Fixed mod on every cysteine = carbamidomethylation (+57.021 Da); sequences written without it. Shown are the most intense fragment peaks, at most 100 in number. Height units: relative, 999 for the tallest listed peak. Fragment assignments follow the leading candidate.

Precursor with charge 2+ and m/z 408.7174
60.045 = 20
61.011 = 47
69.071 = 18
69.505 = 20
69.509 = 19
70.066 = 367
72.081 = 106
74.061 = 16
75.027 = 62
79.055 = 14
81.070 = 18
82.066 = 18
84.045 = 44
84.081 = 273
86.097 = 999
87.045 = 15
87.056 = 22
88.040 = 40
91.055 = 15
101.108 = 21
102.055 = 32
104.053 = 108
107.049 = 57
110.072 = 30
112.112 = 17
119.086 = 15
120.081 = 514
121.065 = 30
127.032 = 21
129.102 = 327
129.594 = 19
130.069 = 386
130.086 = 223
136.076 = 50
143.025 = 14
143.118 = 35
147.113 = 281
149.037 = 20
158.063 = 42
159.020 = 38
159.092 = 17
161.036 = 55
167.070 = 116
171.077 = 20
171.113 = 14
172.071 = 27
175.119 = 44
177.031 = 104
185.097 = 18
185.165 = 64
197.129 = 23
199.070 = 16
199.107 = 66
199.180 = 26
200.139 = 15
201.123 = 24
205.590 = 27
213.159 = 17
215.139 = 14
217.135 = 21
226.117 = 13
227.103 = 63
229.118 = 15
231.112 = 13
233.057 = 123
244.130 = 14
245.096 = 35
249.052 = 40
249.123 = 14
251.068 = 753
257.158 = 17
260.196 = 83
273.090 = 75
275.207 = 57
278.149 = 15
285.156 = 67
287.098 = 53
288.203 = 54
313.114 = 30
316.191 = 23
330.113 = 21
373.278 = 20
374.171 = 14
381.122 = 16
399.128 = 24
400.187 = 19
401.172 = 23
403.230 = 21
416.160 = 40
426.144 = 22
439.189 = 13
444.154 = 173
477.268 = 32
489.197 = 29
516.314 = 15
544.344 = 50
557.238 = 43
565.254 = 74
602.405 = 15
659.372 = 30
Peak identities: 84.081 (immonium K-NH3), 86.097 (immonium L/I), 87.056 (immonium N), 88.040 (immonium D), 101.108 (immonium K), 104.053 (immonium M), 129.102 (y1-H2O), 130.069 (a1), 130.086 (y1-NH3), 147.113 (y1), 158.063 (b1), 245.096 (a2), 260.196 (y2), 273.090 (b2), 285.156 (internal GNL), 287.098 (internal DGN), 330.113 (b3), 373.278 (y3), 416.160 (a4), 426.144 (b4-H2O), 444.154 (b4), 544.344 (y5), 557.238 (b5), 659.372 (y6)
Peptide: (+26)-MDGNLLK (confidence 0.90)
Modified residues: an acetaldehyde adduct on the N-terminus; Calculated mass: 815.4211 Da; Intensity explained: 46%; Cleavages seen: 6 of 6; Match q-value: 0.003; Observed mass: 815.420 Da

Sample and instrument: The proteins had been digested by trypsin. MS instrument: Q Exactive | fragmentation: HCD.